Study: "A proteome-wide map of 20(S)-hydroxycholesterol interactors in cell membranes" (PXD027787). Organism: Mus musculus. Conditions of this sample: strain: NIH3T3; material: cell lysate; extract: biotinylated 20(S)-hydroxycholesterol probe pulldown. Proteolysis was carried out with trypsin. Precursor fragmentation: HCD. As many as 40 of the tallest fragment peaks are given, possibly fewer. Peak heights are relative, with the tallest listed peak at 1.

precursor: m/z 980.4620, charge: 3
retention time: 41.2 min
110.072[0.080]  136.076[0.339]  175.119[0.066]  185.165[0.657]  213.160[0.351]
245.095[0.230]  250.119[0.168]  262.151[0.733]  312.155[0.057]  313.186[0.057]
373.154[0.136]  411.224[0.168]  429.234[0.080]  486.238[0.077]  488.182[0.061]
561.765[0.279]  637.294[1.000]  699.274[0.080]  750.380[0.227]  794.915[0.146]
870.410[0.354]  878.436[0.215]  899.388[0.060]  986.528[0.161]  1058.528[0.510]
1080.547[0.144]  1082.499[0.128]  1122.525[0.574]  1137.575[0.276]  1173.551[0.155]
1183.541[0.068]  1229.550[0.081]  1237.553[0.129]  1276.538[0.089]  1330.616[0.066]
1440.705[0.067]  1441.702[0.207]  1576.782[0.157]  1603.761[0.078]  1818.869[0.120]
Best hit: VIESISPDGHEYIYVDPM[Oxidation]QLPYDSR - 90%
Elemental formula: C131H195N31O44S | Monoisotopic mass: 2938.3695 Da | Bonds covered: 11 of 24 | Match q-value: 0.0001 | Source protein: Platelet-derived growth factor receptor alpha (Pdgfra, P26618) | Precursor neutral mass: 2938.364 Da | Residues whose order the peaks leave open: V1-I2, E3-S4, I5-I13, P17-M18, P21-D23
Ion assignments:
110.072[0.080](imm. H)  136.076[0.339](imm. Y)  175.119[0.066](y1)  185.165[0.657](a2)  213.160[0.351](b2)
245.095[0.230](int PM[Oxidation])  250.119[0.168](?)  262.151[0.733](y2)  312.155[0.057](int VDP)  313.186[0.057](?)
373.154[0.136](int PM[Oxidation]Q)  411.224[0.168](b4-H2O)  429.234[0.080](b4)  486.238[0.077](int PM[Oxidation]QL)  488.182[0.061](int DPM[Oxidation]Q)
561.765[0.279](y9(2+))  637.294[1.000](y5)  699.274[0.080](int PDGHEY)  750.380[0.227](y6)  794.915[0.146](?)
870.410[0.354](?)  878.436[0.215](y7)  899.388[0.060](?)  986.528[0.161](?)  1058.528[0.510](y9-CH4SO)
1080.547[0.144](?)  1082.499[0.128](?)  1122.525[0.574](y9)  1137.575[0.276](?)  1173.551[0.155](y10-CH4SO)
1183.541[0.068](?)  1229.550[0.081](?)  1237.553[0.129](y10)  1276.538[0.089](?)  1330.616[0.066](b23-H2O(2+))
1440.705[0.067](b13)  1441.702[0.207](?)  1576.782[0.157](?)  1603.761[0.078](b14)  1818.869[0.120](?)